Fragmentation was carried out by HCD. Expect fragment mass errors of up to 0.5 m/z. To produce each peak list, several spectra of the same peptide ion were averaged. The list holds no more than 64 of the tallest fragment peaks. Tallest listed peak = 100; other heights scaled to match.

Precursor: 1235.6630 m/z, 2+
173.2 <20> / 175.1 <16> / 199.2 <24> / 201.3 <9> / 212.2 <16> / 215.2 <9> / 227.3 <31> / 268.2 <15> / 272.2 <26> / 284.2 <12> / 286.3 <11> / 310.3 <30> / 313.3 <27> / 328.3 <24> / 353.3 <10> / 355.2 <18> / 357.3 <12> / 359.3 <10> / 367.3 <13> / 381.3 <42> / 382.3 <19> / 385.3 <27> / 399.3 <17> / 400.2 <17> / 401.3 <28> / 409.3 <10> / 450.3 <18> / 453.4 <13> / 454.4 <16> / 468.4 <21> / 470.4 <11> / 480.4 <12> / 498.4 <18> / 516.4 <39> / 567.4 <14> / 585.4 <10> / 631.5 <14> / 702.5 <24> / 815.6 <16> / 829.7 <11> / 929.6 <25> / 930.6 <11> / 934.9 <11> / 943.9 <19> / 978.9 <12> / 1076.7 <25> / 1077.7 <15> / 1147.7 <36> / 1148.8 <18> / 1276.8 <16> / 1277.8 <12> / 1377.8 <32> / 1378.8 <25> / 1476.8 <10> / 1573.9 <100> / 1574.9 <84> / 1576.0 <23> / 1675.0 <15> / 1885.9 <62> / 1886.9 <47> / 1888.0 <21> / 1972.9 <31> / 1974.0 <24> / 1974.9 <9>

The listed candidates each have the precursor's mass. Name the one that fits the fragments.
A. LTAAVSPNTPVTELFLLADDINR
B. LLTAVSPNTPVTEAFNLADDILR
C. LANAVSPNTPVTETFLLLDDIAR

Pick B, LLTAVSPNTPVTEAFNLADDILR. Matched ions (b and y): 6 for A, 22 for B and 4 for C.

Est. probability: 0.99
Annotated peaks:
mz,ion
175.1,y(1)
199.2,a(2)
227.3,b(2)
310.3,b(3)-H2O
328.3,b(3)
381.3,b(4)-H2O
399.3,b(4)
401.3,y(3)
470.4,a(5)
480.4,b(5)-H2O
498.4,b(5)
516.4,y(4)
567.4,b(6)-H2O
585.4,b(6)
631.5,y(5)
702.5,y(6)
815.6,y(7)
929.6,y(8)
930.6,y(8)+i
943.9,y(17)^2
1076.7,y(9) or b(11)-NH3
1147.7,y(10)
1148.8,y(10)+i
1276.8,y(11)
1277.8,y(11)+i
1377.8,y(12)
1378.8,y(12)+i
1476.8,y(13)
1573.9,y(14)
1574.9,y(14)+i
1675.0,y(15)
1885.9,y(17)
1886.9,y(17)+i
1972.9,y(18)
1974.0,y(18)+i